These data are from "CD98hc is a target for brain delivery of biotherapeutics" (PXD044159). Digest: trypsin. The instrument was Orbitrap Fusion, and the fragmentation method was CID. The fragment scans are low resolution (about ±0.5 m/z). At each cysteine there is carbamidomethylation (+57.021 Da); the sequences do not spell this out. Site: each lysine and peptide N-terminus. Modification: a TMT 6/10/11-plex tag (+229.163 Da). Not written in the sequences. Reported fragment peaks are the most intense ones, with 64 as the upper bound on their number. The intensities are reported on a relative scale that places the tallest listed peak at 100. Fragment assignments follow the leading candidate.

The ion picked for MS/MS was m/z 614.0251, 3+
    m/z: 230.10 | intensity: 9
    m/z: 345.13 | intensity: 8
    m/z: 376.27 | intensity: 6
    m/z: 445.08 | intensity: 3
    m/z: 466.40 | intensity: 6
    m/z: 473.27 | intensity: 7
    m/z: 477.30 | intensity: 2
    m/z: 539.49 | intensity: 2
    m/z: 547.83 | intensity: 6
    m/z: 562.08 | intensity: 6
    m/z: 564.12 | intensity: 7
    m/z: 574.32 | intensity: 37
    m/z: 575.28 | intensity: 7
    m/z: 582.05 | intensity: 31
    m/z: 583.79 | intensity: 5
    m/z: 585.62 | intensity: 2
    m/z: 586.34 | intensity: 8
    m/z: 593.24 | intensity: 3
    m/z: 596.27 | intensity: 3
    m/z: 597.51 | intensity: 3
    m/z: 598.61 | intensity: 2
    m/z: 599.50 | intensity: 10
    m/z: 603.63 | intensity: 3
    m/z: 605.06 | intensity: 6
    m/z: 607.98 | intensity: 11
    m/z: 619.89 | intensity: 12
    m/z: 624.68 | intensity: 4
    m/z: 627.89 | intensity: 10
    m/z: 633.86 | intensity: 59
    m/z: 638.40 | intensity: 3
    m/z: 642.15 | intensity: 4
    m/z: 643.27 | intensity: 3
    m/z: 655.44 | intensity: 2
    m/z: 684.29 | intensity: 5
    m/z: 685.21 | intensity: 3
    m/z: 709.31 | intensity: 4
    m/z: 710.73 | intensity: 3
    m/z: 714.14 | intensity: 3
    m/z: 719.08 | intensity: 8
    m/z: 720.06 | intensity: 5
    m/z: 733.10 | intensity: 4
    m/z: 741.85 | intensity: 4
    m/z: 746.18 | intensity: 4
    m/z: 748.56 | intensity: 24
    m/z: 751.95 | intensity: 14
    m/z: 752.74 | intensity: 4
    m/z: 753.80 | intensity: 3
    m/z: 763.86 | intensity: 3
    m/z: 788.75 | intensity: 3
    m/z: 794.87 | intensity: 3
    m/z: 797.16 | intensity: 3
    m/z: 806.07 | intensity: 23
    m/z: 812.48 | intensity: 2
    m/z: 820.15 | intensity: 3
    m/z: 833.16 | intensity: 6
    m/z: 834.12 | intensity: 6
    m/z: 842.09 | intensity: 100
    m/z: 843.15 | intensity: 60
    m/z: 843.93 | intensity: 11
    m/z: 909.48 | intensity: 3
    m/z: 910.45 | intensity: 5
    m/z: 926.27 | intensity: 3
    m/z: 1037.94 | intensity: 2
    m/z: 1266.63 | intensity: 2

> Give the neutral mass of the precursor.
In daltons, 1839.053, from (m/z − 1.00728) × 3.

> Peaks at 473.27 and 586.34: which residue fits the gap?
Taking the difference yields 113.07, in agreement with leucine or isoleucine (L/I), residue mass 113.08.

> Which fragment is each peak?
{"345.13": "b1", "376.27": "y1", "473.27": "b3", "477.30": "y2", "547.83": "y5^2", "574.32": "y3", "575.28": "y3 iso1", "586.34": "b4", "607.98": "precursor-H2O^3", "627.89": "y6^2", "633.86": "b7^2", "748.56": "y9^2", "909.48": "b6", "1266.63": "b7"}

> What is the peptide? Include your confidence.
- DGAICYKPTK | firm, 99%